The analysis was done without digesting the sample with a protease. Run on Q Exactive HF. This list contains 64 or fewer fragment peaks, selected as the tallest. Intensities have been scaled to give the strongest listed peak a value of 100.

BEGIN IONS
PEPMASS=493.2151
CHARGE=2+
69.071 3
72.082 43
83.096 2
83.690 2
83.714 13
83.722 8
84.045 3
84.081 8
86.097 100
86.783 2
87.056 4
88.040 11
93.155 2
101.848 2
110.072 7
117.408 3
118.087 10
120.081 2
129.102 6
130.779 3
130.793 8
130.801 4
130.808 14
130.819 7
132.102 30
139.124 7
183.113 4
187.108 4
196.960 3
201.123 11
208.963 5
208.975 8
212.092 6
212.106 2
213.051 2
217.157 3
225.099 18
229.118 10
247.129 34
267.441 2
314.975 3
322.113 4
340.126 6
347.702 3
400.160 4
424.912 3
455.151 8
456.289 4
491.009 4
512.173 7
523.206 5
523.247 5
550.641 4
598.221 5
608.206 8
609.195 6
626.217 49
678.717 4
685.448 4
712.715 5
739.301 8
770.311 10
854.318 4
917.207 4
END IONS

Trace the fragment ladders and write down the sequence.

Precursor: m/z 493.2151; charge: 2+; neutral mass: 984.416 Da.

The b-ion series, read from the N-terminus, with a start of 1.007 (one proton):
b2 225.099: +224.092 = possibly H + S (order not shown)
b3 340.126: +115.027 = D
b4 455.151: +115.025 = D
b5 512.173: +57.022 = G
b6 626.217: +114.044 = N
b7 739.301: +113.084 = L/I
b8 854.318: +115.017 = D
Remainder from the last b ion to MH+ minus water: 113.09 = L/I

So far the sequence reads [224.092]DDGNLDL, with masses in place of the unread parts. Each L may be isoleucine.

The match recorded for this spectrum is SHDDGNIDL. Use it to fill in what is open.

224.092: SH, 224.091 by calculation
Calculated mass 984.415 Da; observed 984.416 Da.

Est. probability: 99%
What each peak is: 86.097: imm L/I; 87.056: imm N; 88.040: imm D; 110.072: imm H; 132.102: y1; 225.099: b2; 229.118: y2-H2O; 247.129: y2; 322.113: b3-H2O; 340.126: b3; 455.151: b4; 512.173: b5; 598.221: a6; 608.206: b6-H2O; 609.195: b6-NH3; 626.217: b6; 739.301: b7; 854.318: b8